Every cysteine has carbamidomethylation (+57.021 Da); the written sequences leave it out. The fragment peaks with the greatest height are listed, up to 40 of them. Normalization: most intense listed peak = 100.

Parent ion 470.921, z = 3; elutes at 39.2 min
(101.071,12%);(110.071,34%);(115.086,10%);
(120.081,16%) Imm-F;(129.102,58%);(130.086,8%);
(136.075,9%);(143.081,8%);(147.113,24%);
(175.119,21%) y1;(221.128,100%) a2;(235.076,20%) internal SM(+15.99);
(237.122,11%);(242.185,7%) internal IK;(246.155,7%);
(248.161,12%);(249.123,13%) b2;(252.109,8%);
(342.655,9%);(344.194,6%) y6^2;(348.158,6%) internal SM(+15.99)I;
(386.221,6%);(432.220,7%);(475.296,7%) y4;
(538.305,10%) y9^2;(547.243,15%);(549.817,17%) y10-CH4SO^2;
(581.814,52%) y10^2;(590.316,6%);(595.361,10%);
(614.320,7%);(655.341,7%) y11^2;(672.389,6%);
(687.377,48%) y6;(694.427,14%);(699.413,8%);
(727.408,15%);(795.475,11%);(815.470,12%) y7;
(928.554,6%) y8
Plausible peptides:
* TFSM(+15.99)IKPDATKR (almost certain, 99%)
Modified residues: oxidation on M4
Chemical formula: C61H103N17O19S
Matched intensity: 53%
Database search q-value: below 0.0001
Measured neutral mass: 1409.741 Da
Stretches of unproven order: P7-D8, A9-K11

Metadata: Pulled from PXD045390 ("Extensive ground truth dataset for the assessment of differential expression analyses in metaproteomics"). The enzyme used for digestion was trypsin. Instrument: Orbitrap Exploris 480; fragmentation: HCD.